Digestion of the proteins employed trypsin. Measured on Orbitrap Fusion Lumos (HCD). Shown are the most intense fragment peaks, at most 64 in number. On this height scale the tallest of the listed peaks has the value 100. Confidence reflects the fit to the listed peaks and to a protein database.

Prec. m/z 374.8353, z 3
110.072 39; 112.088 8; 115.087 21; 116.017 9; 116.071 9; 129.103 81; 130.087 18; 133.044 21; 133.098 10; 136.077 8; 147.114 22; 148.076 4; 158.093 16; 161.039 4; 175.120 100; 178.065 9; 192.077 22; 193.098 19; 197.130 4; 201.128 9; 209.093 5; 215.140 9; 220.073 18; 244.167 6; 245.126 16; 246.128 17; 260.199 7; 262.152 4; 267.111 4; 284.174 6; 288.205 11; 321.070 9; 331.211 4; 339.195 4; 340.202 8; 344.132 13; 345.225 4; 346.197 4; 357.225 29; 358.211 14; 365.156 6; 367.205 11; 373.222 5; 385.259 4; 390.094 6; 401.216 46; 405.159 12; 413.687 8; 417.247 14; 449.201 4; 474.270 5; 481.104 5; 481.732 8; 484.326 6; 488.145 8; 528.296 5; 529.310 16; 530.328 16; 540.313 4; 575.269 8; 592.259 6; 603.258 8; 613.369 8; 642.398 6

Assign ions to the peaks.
{"y1 +R": 175.12, "y3 +PE": 401.22, "y4 +K": 529.31, "y5 +I": 642.40, "y7++ +C[+57.0215]C[+57.0215]": 481.73, "b2 +C[+57.0215]C[+57.0215]": 321.07, "b3 +C[+57.0215]": 481.10, "y1-NH3": 158.09, "a1": 133.04, "imm R-NH3": 112.09}

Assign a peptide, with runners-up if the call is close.
C[+57.0215]C[+57.0215]C[+57.0215]IKPER
Match probability: 99%

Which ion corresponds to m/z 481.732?
The signal at m/z 481.732 corresponds to y7++, namely the last 7 residues (CCIKPER), charge 2+.

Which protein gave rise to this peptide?
Palmitoyltransferase ZDHHC7 (ZDHHC7, Q9NXF8), residues 135 to 142.

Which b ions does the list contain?
b2 and b3.